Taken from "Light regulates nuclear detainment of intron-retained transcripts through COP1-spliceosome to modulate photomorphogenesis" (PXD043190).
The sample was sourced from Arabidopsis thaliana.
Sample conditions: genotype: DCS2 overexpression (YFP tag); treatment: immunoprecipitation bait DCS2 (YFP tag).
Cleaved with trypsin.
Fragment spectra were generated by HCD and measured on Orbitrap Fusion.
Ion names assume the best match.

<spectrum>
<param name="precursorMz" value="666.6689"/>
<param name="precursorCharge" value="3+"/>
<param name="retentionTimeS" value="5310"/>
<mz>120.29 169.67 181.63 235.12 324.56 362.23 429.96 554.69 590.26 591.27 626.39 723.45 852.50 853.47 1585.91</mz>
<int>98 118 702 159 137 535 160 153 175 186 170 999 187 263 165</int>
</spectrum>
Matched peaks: 626.39 (y5); 723.45 (y6 +P); 362.23 (y6^2+); 852.50 (y7 +E); 590.26 (b5)
Interpretation: SM(ox)QQVDVNDIEPPQLIR (90%)
Formula: C84H140N24O30S | Precursor error: -2.0 ppm | Cleavages seen: 4 of 16 | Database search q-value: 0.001